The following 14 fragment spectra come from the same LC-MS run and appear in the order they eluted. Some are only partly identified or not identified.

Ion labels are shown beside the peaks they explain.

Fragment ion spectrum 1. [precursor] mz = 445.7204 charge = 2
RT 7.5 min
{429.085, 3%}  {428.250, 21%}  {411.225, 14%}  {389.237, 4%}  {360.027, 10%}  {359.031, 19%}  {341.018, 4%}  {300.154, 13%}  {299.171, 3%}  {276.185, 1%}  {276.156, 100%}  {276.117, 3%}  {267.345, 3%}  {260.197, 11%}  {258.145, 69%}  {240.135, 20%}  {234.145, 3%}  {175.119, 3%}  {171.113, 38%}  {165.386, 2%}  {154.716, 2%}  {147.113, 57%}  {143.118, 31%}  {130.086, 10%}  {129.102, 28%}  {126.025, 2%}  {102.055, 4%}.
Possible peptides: no peptide assigned

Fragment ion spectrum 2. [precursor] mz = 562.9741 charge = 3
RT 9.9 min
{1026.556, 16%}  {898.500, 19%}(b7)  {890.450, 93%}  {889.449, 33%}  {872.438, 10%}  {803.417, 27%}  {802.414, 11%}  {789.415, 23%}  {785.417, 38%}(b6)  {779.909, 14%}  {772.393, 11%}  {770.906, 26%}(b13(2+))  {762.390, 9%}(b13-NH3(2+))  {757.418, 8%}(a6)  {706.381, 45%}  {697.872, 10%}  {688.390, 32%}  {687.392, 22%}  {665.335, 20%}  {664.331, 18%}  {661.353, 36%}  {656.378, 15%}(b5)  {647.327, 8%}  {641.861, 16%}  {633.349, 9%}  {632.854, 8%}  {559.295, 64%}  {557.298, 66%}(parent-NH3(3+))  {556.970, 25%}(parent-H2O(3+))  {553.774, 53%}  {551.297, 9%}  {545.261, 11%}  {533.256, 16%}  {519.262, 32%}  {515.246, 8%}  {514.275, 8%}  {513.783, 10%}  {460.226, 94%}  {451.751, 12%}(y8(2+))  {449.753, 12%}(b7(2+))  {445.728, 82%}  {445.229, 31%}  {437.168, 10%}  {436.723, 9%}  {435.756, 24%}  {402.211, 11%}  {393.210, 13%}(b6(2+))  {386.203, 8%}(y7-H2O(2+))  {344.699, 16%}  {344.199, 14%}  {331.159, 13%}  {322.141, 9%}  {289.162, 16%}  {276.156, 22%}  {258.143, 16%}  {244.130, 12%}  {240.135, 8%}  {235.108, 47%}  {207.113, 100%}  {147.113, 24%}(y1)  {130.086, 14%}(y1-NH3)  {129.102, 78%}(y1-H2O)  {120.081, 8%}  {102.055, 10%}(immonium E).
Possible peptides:
1) RLRETELIDEVDAK 0.35

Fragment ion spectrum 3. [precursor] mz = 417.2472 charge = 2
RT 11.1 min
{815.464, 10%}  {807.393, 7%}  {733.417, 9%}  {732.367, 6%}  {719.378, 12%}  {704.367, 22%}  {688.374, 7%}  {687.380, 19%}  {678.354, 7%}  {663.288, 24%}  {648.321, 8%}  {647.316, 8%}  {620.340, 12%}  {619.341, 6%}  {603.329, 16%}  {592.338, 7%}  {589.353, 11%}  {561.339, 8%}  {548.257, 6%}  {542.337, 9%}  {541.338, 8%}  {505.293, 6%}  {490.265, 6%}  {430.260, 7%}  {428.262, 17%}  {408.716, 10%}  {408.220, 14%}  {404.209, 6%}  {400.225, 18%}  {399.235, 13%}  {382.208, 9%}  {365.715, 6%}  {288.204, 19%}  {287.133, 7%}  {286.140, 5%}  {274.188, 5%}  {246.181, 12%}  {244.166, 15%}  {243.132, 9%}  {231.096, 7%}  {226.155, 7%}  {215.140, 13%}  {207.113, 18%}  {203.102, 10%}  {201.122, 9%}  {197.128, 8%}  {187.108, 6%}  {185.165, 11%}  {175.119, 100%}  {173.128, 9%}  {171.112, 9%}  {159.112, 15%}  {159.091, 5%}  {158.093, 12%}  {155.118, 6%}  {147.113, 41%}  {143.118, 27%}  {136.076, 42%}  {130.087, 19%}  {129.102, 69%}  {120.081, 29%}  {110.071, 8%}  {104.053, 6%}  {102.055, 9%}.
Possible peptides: unknown

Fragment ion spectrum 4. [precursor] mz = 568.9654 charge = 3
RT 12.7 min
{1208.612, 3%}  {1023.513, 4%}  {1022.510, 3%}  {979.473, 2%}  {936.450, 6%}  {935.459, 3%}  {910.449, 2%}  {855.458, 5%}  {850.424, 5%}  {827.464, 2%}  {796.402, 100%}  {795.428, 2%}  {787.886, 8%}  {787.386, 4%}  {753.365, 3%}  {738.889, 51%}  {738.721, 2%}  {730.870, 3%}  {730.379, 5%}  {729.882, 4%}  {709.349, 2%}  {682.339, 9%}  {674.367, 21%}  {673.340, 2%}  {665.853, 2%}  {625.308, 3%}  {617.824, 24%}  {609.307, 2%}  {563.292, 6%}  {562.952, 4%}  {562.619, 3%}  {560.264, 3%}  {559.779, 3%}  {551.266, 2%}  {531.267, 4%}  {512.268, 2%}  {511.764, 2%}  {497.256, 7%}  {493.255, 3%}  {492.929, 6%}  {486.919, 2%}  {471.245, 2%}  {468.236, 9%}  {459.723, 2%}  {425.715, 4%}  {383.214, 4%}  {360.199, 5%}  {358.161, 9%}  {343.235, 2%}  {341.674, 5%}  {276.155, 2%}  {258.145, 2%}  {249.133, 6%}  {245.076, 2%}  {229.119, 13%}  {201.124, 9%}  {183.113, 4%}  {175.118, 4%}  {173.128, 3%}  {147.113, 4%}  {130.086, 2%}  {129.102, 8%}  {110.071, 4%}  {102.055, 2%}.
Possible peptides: no reliable match

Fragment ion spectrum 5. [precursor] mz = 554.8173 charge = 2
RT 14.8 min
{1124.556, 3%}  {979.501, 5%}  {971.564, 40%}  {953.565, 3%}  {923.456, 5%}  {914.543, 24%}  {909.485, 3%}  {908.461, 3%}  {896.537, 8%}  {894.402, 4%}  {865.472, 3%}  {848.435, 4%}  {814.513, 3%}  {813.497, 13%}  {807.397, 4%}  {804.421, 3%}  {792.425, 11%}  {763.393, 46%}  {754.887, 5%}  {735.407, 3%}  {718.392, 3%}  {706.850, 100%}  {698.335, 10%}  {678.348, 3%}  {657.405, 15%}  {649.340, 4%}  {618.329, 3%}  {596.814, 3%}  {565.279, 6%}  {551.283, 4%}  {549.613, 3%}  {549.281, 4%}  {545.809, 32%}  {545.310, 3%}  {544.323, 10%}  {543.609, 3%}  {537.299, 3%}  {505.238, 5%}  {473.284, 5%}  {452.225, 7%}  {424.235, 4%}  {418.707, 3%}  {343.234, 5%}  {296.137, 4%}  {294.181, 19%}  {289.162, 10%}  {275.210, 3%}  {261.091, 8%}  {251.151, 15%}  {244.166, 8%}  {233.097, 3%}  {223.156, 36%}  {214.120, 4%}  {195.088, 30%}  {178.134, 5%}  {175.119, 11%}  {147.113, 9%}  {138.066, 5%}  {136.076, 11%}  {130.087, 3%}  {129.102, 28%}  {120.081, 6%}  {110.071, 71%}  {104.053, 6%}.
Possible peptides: not identified

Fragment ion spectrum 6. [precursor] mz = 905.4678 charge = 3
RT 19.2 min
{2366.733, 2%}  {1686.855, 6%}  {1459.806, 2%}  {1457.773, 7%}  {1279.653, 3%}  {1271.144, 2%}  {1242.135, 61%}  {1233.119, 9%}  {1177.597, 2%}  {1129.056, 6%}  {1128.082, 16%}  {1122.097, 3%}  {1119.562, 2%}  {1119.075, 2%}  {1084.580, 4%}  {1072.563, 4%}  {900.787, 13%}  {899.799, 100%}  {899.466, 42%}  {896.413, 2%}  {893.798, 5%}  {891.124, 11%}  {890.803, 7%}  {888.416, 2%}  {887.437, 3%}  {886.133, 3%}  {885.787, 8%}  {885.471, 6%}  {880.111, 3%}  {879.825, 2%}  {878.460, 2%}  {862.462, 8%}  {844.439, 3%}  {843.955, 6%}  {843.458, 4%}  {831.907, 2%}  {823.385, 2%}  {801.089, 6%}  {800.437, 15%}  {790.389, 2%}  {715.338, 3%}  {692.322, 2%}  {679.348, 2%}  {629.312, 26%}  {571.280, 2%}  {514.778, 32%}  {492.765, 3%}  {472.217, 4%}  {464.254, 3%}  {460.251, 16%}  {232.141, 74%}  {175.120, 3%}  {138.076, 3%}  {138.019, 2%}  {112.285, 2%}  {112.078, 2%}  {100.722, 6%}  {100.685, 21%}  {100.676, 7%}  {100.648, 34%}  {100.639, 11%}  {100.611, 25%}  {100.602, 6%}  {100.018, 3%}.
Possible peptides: unidentified

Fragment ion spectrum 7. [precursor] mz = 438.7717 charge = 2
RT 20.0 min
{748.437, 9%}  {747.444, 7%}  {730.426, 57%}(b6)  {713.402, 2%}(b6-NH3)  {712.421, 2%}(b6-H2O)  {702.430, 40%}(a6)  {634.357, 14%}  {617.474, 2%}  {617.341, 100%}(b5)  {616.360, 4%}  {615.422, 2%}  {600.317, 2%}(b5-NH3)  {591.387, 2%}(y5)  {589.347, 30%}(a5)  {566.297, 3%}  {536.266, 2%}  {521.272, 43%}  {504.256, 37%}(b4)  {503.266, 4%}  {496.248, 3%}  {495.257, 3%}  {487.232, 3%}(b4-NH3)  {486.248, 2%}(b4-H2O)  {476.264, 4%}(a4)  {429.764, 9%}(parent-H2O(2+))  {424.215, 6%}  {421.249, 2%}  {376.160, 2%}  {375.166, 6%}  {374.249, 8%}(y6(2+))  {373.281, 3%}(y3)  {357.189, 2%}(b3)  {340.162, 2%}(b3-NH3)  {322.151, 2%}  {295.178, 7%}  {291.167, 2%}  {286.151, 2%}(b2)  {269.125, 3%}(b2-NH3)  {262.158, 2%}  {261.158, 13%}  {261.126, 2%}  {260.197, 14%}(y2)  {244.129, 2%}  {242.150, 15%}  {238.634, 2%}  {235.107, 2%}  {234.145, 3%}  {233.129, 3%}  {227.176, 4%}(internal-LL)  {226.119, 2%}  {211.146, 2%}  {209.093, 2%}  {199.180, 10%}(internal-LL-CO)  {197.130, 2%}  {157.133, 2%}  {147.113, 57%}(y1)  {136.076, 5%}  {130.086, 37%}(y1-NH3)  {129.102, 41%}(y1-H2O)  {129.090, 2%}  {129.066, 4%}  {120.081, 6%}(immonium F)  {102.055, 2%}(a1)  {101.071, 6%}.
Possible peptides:
1) ERAFLLK 0.95
Modifications: none
Mass error: +6.8 ppm
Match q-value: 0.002
Protein's organism: Cellulophaga lytica
Probably co-isolated: GAILPYNK (2+, m/z 438.25): b2 129.066, b3 242.150, y2 261.158, y4 521.272, y5 634.357, y6 747.444

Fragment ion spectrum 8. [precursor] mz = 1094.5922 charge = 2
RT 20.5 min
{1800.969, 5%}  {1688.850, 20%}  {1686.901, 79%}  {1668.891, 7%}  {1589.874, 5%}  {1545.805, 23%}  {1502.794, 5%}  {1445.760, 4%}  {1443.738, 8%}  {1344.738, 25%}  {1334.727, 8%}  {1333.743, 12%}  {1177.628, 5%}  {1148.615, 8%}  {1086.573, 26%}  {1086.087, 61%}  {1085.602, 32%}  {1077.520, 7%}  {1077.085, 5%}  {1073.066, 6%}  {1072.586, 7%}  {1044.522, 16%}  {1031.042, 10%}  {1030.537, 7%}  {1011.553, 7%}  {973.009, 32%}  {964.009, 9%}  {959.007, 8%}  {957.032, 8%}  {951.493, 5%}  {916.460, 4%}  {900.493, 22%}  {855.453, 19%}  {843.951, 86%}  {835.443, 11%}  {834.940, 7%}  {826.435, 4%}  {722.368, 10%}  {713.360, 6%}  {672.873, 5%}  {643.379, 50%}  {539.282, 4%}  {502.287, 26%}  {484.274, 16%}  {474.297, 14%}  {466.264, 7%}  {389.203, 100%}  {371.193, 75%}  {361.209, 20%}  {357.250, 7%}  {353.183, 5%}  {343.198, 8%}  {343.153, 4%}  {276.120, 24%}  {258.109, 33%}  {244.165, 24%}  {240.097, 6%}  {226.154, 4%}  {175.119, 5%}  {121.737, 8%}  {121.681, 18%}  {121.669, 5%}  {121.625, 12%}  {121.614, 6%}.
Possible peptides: not identified

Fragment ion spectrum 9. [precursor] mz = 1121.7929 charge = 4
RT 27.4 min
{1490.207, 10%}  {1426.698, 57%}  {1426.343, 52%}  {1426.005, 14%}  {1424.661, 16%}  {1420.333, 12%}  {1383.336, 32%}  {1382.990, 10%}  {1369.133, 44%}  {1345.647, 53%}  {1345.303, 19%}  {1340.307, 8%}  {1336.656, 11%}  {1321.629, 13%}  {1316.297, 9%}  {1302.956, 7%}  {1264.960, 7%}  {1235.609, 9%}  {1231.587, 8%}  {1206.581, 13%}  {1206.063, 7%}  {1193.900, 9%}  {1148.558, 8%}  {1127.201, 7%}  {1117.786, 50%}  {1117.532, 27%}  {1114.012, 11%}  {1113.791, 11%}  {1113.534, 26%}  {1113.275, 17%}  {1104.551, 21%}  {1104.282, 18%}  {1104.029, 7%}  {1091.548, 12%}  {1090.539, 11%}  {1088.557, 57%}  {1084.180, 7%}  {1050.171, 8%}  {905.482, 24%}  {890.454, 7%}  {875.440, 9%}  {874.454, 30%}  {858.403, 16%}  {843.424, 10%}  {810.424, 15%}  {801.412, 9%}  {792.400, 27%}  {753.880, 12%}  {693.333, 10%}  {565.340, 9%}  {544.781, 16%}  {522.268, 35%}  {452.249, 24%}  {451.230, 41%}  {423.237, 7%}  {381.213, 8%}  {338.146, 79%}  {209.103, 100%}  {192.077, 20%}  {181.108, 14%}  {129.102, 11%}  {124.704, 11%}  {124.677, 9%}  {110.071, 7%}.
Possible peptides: unknown

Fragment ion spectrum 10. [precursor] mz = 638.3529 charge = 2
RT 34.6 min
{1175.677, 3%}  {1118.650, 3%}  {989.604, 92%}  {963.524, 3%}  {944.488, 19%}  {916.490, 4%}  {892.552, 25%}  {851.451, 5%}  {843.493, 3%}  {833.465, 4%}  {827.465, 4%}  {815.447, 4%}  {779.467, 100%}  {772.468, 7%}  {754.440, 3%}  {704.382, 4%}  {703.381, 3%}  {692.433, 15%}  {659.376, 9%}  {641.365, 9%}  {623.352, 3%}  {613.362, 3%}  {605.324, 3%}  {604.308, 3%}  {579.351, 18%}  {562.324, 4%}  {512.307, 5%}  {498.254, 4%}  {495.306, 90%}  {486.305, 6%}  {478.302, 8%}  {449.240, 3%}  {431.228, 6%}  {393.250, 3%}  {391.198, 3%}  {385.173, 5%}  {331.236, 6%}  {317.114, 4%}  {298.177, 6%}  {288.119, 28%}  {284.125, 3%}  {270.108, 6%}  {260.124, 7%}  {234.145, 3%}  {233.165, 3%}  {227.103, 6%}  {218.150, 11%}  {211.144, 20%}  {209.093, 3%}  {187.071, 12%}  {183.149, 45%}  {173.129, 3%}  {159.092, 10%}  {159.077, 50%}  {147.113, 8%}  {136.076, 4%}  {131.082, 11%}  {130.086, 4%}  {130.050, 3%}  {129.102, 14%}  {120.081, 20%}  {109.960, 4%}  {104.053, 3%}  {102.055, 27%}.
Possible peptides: unidentified

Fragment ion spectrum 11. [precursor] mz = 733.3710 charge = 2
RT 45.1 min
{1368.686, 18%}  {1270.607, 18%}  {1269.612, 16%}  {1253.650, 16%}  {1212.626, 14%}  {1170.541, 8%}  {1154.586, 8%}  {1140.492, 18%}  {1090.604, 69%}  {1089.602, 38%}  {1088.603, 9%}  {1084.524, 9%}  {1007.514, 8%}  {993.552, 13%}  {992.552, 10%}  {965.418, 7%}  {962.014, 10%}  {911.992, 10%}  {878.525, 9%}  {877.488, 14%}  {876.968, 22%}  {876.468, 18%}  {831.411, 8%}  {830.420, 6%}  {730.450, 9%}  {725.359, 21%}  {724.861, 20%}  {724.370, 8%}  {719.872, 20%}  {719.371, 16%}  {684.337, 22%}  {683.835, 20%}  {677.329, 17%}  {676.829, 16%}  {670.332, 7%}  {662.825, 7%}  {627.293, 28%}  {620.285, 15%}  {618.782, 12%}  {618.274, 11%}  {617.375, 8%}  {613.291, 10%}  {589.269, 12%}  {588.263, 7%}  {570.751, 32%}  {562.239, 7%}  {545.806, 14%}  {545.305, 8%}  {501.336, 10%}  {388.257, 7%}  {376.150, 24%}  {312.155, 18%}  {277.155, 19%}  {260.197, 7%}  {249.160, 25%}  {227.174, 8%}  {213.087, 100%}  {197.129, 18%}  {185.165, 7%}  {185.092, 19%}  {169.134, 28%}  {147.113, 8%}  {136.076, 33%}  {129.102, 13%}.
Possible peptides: unassigned

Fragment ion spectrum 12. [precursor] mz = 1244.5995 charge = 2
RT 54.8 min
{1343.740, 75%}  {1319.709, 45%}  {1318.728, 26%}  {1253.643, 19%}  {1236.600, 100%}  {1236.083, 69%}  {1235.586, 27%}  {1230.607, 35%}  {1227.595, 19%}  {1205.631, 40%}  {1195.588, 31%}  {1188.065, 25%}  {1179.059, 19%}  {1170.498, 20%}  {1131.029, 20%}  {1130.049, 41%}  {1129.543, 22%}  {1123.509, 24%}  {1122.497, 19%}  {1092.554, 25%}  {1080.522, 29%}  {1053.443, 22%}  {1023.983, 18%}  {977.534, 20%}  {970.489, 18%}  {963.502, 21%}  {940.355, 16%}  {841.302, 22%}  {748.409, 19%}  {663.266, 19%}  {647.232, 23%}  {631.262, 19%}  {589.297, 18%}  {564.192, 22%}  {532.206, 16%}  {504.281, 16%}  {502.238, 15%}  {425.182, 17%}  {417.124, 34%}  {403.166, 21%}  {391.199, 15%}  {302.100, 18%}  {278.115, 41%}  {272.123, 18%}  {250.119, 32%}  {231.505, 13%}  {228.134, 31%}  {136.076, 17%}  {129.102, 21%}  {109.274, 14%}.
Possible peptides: no confident match

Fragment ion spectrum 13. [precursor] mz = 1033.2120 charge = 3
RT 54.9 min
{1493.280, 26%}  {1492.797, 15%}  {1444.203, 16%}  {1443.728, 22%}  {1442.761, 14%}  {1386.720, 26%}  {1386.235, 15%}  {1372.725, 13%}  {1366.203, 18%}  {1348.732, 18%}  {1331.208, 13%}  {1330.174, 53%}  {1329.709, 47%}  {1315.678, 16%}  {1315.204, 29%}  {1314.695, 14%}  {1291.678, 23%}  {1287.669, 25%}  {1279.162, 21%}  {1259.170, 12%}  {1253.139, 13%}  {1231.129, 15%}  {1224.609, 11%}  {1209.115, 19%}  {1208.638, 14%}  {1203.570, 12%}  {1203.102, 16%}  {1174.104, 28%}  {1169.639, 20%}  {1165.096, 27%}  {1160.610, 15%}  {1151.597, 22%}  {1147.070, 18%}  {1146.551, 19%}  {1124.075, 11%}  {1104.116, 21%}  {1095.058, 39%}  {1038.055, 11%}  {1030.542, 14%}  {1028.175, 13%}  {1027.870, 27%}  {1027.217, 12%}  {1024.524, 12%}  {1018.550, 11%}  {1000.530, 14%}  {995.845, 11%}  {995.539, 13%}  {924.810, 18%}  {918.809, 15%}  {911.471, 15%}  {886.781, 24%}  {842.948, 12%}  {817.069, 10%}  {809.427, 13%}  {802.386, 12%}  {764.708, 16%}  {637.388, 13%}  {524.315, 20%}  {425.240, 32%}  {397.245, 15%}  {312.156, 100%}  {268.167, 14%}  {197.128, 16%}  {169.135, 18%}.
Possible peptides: unknown

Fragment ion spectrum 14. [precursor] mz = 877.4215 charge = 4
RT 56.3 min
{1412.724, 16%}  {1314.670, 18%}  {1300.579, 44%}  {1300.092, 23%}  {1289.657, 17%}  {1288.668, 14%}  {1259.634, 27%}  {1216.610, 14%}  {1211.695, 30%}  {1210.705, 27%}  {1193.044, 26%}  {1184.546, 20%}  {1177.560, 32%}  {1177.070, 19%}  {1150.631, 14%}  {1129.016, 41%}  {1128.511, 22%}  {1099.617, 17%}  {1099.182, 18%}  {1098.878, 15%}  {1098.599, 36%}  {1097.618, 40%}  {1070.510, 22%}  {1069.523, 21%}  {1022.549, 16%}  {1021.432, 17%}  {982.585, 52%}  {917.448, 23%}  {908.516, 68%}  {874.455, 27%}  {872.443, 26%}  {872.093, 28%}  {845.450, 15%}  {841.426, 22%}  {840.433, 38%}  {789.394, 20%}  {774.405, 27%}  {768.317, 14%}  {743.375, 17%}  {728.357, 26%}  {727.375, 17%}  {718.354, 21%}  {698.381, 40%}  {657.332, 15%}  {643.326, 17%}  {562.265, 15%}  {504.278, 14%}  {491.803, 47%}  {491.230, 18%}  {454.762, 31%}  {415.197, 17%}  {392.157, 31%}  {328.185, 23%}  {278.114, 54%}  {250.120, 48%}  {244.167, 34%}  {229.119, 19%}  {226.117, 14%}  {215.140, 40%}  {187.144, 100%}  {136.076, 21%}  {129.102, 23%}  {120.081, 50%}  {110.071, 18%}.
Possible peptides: no peptide assigned

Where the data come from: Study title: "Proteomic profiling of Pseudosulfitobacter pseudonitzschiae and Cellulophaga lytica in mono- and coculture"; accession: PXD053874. The study covers Cellulophaga lytica and Pseudosulfitobacter pseudonitzschiae. Sample details: material: cells from agar colonies; medium: RMAR agar (1.2% agar). Digestion enzyme: trypsin. Spectra were acquired by HCD fragmentation; the instrument was Orbitrap Exploris 480.